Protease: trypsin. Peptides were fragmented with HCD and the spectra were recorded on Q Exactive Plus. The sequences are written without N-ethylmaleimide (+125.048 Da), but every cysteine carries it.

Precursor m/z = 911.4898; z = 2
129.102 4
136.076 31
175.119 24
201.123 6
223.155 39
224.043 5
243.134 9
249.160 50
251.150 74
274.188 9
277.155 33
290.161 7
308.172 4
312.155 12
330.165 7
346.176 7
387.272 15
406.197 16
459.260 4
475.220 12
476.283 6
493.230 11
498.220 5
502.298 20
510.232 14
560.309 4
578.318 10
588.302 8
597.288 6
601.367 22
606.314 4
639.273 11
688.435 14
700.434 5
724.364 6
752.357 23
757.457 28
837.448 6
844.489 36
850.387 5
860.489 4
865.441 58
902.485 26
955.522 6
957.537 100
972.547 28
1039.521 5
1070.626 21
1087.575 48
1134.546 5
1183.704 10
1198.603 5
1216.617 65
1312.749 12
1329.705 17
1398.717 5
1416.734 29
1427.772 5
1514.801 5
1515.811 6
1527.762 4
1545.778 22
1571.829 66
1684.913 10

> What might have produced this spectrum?
HLGSDELLPGDLVSITR (prob. 99%)

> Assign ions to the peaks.
y1 = 175.119, SI internal = 201.123, a2 = 223.155, EL internal = 243.134, b2 = 251.150, b3-H2O = 290.161, b3 = 308.172, y4-NH3 = 459.260, y4 = 476.283, b5 = 510.232, b6 = 639.273, y6 = 688.435, a7 = 724.364, b7 = 752.357, a8 = 837.448, y8 = 860.489, b8 = 865.441, precursor-H2O++ = 902.485, y9 = 957.537, y10 = 1070.626, b11 = 1134.546, y11 = 1183.704, y12 = 1312.749, y13 = 1427.772, y14 = 1514.801, y14 M+1 = 1515.811, y15 = 1571.829, y16 = 1684.913
Likely co-fragmented peptide: YLESLEDQSGVVDLVR (2+, m/z 911.46): y2 = 274.188, b2 = 277.155, y3 = 387.272, b3 = 406.197, b4 = 493.230, y4 = 502.298, y5 = 601.367, b5 = 606.314, y6 = 700.434, y7 = 757.457, y8 = 844.489, b7 = 850.387, y9 = 972.547, y10 = 1087.575, y11 = 1216.617, y12 = 1329.705, y13 = 1416.734, y14 = 1545.778